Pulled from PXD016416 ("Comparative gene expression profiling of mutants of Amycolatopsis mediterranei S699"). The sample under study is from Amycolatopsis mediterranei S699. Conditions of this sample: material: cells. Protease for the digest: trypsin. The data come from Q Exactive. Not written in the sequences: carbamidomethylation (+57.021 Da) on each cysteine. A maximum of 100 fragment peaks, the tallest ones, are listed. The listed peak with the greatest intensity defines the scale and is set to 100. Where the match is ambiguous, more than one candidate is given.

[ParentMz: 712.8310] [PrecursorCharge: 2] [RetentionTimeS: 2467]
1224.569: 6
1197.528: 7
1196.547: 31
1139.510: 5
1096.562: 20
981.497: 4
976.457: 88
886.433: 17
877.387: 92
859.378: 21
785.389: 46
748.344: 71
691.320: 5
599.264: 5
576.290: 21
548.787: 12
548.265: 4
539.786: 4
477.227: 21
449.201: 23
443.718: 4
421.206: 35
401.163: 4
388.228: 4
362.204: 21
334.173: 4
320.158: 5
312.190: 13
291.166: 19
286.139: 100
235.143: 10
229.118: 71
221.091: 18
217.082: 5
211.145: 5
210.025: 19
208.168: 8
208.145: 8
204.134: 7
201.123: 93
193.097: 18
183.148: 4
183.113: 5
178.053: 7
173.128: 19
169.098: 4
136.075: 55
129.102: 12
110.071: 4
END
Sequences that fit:
- DLGYVEGDVDASGK (99%)
Molecular formula: C60H93N15O25
Share of listed intensity explained: 78%
Bond coverage: 11 of 13
Protein: Thioredoxin reductase (RAM_21455, A0A9R0NY33)
Position in protein: 236-249
Protein's organism: Amycolatopsis mediterranei
Stretches of unproven order: D1-L2, G13-K14
Annotated peaks:
- 129.102: y1-H2O
- 136.075: immonium Y
- 193.097: int GY-CO
- 201.123: a2
- 204.134: y2
- 221.091: int GY
- 229.118: b2
- 286.139: b3
- 291.166: y3
- 320.158: int GYV
- 334.173: int LGY
- 362.204: y4
- 401.163: int VEGD
- 421.206: a4
- 449.201: b4
- 477.227: y5
- 548.265: b5
- 576.290: y6
- 691.320: y7
- 748.344: y8
- 859.378: y9-H2O
- 877.387: y9
- 976.457: y10
- 1139.510: y11
- 1196.547: y12